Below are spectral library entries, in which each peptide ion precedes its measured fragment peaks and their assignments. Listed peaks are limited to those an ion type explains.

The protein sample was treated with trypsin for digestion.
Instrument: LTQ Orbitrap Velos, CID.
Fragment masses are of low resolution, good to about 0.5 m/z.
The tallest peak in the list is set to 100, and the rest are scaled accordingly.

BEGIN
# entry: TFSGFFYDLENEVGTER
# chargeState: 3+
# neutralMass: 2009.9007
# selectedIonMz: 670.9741
221.08:7 a2
249.16:9 b2
402.72:7 y7++
405.28:9 y3
444.24:14 y4-H2O
462.24:100 y4
463.18:17 y4 isotope
467.20:7 y8++
522.20:11 b5-H2O
523.63:6 y9++
540.15:22 b5
543.36:11 y5-H2O
561.31:52 y5
562.38:10 y5 isotope
581.47:11 y10++
604.61:10 b10++
652.47:7 b11-H2O++
659.29:93 a6
687.35:16 b6
688.46:6 b6 isotope
690.44:10 y6
716.95:13 b12-H2O++
725.95:74 b12++
736.49:17 y12++
775.55:61 b13++
787.43:8 y7-NH3
804.28:42 y7 or b14++
832.32:10 b7-H2O
850.35:18 b7
851.33:9 b7 isotope
854.69:11 b15++
873.09:76 y15-H2O++
882.08:43 y15++
919.11:6 b16++
933.44:8 y8
965.43:19 b8
966.49:7 b8 isotope
1060.57:7 b9-H2O
1078.54:8 b9
1207.46:12 b10
1208.52:7 b10 isotope
1450.62:12 b12
END
Match confidence: confident

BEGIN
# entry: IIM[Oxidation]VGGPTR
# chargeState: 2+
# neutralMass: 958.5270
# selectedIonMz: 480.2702
175.01:2 y1
199.08:17 a2
227.10:13 b2
367.19:49 y7++
373.26:10 y3
374.17:45 b3
375.13:4 b3 isotope
423.80:19 y8++
430.13:30 y4
431.21:4 y4 isotope
445.25:13 a4
471.34:20 parent-H2O++
473.29:2 b4
487.22:40 y5
488.22:5 y5 isotope
530.27:17 b5
531.29:2 b5 isotope
586.32:62 y6
716.32:3 y7-NH3
733.33:100 y7
734.35:13 y7 isotope
785.34:4 b8
846.48:2 y8
END
Match confidence: confident

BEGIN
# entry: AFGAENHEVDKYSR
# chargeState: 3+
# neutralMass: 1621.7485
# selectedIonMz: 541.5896
191.04:5 a2
219.01:3 b2
469.04:16 y12+++ or b9-H2O++
508.26:2 y8-H2O++
518.09:20 y13+++
574.52:4 y9++
638.93:9 y10++
674.46:6 y11++
703.03:100 y12++
776.68:3 y13++
END
Match confidence: confident

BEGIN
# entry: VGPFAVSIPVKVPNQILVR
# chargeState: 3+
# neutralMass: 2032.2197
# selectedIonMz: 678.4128
420.39:8 y7++
472.28:8 b5
473.34:2 b5 isotope
534.04:4 y9++
571.40:13 b6
572.43:3 b6 isotope
583.66:3 y10++
598.08:6 b12++
626.66:100 y17+++
632.11:42 y11++
645.64:10 y18+++
688.69:7 y12++
732.21:53 y13++
753.53:5 b8-H2O
754.47:2 b8-H2O isotope
771.52:4 b8
781.74:45 y14++
817.23:23 y15++
839.56:16 y7
840.62:7 y7 isotope
890.82:7 y16++
967.83:8 y18++
1194.76:3 b12
1195.90:2 b12 isotope
END
Match confidence: confident

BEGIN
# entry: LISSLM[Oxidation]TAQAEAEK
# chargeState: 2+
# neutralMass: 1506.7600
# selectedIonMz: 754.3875
227.12:6 b2
347.12:17 y3
383.20:6 b4-H2O
401.23:8 b4
476.24:17 y4
496.41:7 b5-H2O
514.39:7 b5
547.27:22 y5
548.24:7 y5 isotope
554.20:10 y10++
632.43:58 y12-H2O++
641.39:100 y12++
658.34:6 y6-NH3
661.38:11 b6
675.35:40 y6
676.26:8 y6 isotope
745.55:60 parent-H2O++
815.35:10 b8-H2O
833.51:10 b8
847.37:58 y8
848.39:18 y8 isotope
943.49:7 b9-H2O
961.56:12 b9
976.47:10 y9-H2O
994.45:75 y9
995.47:25 y9 isotope
1014.52:7 b10-H2O
1032.68:10 b10
1107.53:16 y10
1108.52:10 y10 isotope
1143.65:7 b11-H2O
1161.62:16 b11
1162.61:9 b11 isotope
1194.56:20 y11
1195.57:13 y11 isotope
1232.57:9 b12
1233.60:6 b12 isotope
1281.54:66 y12
1282.68:28 y12 isotope
1361.63:8 b13
1362.63:6 b13 isotope
END
Match confidence: confident

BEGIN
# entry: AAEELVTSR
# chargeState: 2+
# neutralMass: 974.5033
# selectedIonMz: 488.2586
175.03:5 y1
262.09:24 y2
272.13:7 b3
345.20:5 y3-H2O
363.16:89 y3
364.17:7 y3 isotope
373.12:6 a4
401.19:22 b4
417.25:52 y7++
453.23:18 y8++
462.23:100 y4
463.42:12 y4 isotope
479.09:78 parent-H2O++
514.20:47 b5
515.22:5 b5 isotope
575.35:47 y5
576.30:6 y5 isotope
613.33:63 b6
614.29:9 b6 isotope
704.40:46 y6
705.47:6 y6 isotope
714.35:21 b7
833.45:36 y7
834.45:7 y7 isotope
END
Match confidence: confident